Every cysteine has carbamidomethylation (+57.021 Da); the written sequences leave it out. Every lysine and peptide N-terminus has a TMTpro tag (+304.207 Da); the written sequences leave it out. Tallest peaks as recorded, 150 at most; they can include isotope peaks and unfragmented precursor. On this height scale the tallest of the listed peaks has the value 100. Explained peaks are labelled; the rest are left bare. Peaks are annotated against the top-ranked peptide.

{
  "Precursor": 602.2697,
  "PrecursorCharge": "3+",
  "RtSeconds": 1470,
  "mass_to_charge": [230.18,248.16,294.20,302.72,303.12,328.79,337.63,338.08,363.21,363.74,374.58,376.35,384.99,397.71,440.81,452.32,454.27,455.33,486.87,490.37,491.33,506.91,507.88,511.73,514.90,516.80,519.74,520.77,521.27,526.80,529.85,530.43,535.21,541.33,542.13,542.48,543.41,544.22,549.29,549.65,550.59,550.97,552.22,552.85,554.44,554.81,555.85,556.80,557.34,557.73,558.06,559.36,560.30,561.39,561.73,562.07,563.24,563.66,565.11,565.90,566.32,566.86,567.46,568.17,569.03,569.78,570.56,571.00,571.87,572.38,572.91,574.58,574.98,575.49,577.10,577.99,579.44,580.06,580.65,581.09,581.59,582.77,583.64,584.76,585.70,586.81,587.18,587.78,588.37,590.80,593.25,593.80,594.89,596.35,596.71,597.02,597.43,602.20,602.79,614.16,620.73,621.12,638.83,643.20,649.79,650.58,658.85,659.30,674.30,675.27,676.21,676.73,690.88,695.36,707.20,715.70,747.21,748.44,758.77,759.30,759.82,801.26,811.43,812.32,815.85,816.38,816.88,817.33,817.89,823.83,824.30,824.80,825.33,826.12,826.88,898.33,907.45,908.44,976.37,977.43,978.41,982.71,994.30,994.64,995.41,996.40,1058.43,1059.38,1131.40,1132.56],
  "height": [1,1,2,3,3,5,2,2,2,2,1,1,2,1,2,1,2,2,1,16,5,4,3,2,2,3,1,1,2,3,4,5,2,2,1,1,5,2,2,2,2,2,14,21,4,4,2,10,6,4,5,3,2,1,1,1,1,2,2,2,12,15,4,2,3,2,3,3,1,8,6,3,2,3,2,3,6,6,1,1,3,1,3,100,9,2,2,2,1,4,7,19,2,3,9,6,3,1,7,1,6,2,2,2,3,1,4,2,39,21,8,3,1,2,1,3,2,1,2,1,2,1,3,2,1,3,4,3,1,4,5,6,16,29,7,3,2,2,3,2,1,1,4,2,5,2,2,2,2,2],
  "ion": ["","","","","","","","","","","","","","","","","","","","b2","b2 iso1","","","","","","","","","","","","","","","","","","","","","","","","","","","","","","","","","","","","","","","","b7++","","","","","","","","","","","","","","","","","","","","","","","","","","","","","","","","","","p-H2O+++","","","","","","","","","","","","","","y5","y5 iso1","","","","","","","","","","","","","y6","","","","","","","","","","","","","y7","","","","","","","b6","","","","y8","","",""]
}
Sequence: ANPCCSHPCQNR - 99%
Error: -0.8 ppm; Explained intensity: 17%; Cleavages seen: 5 of 11; Precursor neutral mass: 1803.787 Da; Specificity: one end was not made by the enzyme; Residues whose order the peaks leave open: A1-N2, P3-C4, P8-R12

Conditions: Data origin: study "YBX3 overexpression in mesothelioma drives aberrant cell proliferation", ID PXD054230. The sample analysed here came from Homo sapiens. Experimental condition: material: cultured cells; mixed conditions: mesothelioma patient-derived cell lines 7T, 8T, 13T and healthy primary control cells. The digestion used trypsin. Tandem mass spectra were obtained on Orbitrap Fusion Lumos by means of CID fragmentation. Fragment m/z values are accurate only to about 0.5.